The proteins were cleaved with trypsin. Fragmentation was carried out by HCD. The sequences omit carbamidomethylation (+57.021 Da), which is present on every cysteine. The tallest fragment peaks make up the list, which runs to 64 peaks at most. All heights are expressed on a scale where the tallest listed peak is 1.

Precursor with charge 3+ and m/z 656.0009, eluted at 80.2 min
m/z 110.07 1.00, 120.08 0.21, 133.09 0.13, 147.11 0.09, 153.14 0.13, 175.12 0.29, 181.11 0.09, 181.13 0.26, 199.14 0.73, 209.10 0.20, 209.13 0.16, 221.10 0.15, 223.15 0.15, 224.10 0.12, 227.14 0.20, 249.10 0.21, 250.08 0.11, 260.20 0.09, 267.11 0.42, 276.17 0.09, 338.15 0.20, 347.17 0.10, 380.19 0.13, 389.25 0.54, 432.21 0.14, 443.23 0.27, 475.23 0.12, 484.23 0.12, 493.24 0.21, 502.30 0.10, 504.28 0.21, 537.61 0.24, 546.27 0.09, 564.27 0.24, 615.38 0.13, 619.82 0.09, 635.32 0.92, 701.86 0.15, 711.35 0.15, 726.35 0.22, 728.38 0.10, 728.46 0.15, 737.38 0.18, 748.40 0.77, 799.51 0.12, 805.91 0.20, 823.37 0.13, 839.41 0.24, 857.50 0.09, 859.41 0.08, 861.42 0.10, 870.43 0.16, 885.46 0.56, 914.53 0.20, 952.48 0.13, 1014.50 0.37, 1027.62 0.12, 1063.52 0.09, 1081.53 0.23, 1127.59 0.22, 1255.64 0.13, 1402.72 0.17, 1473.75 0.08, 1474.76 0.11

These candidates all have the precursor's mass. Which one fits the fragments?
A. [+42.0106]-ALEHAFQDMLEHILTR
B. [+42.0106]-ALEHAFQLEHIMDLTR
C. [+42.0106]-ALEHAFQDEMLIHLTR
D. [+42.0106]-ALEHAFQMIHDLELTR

Best fit: B
Matched ions (b and y): 16 for A, 24 for B, 16 for C and 16 for D.

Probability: 0.99
Assignments: {"175.12": "y1", "276.17": "y2", "389.25": "y3", "504.28": "y4", "635.32": "y5", "748.40": "y6", "885.46": "y7", "443.23": "y7++", "1014.50": "y8", "1127.59": "y9", "1255.64": "y10", "1402.72": "y11", "701.86": "y11++", "1473.75": "y12", "737.38": "y12++", "805.91": "y13++", "537.61": "y13+++", "870.43": "y14++", "227.14": "b2", "493.24": "b4", "564.27": "b5", "711.35": "b6", "839.41": "b7", "952.48": "b8", "1081.53": "b9", "619.82": "y10-NH3++", "728.38": "y12-H2O++", "861.42": "y14-H2O++", "209.13": "b2-H2O", "475.23": "b4-H2O", "546.27": "b5-H2O", "347.17": "b6-H2O++", "1063.52": "b9-H2O", "199.14": "a2", "181.11": "int HA-CO", "209.10": "int HA", "249.10": "int EH-H2O", "267.11": "int EH", "338.15": "int EHA", "380.19": "int LEH", "484.23": "int HAFQ", "110.07": "imm. H", "120.08": "imm. F", "1474.76": "y12 13C"}